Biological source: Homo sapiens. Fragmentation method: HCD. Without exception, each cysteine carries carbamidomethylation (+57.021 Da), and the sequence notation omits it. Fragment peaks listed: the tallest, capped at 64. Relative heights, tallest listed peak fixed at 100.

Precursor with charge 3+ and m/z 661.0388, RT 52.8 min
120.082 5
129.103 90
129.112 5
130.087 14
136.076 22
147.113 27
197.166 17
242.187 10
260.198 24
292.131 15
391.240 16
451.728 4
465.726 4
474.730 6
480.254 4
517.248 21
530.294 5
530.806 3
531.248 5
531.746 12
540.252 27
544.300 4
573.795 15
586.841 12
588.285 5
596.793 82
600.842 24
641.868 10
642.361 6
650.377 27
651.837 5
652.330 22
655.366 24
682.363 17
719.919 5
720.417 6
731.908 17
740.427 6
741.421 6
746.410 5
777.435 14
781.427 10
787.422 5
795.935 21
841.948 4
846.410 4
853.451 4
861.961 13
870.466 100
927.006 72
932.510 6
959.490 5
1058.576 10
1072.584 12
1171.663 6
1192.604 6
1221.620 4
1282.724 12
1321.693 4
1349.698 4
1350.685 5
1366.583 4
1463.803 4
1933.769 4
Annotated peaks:
mz,ion
147.11,y1
260.20,y2
391.24,y3
682.36,y5
781.43,y6
1282.72,y10
641.87,y10(2+)
719.92,y11(2+)
777.44,y12(2+)
841.95,y13(2+)
870.47,y14(2+)
927.01,y15(2+)
242.19,b2
544.30,b9(2+)
600.84,b10(2+)
650.38,b11(2+)
731.91,b12(2+)
795.94,b13(2+)
129.10,y1-H2O
130.09,y1-NH3
787.42,b13-NH3(2+)
655.37,precursor-NH3(3+)
292.13,int YQ
120.08,imm F
136.08,imm Y
720.42,y11(2+) M+1
Possible peptides:
  KLGEDRIQFLVYQMLK, 99%
PTMs: none
Precursor error: +4.0 ppm
Bonds covered: 13 of 15
Organism: Homo sapiens
Observed mass: 1980.095 Da